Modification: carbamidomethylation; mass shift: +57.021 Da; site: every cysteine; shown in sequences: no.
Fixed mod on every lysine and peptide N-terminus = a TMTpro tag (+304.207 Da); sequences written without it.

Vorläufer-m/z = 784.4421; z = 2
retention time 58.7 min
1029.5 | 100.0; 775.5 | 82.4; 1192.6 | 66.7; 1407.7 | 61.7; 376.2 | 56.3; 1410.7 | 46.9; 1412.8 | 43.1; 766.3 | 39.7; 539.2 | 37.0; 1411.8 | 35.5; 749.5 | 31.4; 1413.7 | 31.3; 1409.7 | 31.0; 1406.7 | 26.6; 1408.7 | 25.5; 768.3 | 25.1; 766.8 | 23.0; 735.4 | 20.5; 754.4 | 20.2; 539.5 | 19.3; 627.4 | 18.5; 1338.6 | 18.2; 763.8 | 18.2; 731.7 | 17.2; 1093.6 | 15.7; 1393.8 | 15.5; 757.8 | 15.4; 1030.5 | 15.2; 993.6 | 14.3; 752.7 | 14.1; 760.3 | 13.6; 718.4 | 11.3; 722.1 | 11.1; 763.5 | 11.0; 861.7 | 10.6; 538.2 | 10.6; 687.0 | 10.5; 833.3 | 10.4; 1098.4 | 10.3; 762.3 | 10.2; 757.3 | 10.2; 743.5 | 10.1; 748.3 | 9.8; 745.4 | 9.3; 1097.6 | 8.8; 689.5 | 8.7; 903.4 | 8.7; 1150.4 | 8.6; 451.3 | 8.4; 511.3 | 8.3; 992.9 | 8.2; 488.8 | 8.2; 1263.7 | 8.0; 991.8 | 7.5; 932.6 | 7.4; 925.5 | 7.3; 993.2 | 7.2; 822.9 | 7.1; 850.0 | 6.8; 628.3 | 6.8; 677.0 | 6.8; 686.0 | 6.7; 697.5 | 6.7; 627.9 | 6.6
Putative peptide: AYPVSTAVSNVR - near certain
Modifications: only the fixed ones | Formula: C63[13C]7H115N17[15N]2O21 | Share of listed intensity explained: 33% | Backbone bonds with an ion: 6 of 11 | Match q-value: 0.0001 | Organism: Streptomyces formicae
Fragment annotation:
y10: 1029.5
prec-H2O²⁺: 775.5
y11: 1192.6
b1: 376.2
b2: 539.2
b4: 735.4
b8: 1093.6
b11: 1393.8
y10 iso1: 1030.5
a2: 511.3
y9: 932.6

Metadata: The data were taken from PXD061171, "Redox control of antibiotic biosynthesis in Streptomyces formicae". Sample origin: Streptomyces formicae. The sample: material: whole-cell biomass; medium: SFM agar; time: 5 days growth. For digestion, trypsin was used. The instrument was Orbitrap Eclipse, and the fragmentation method was CID. MS2 resolution: low (0.5 m/z tolerance).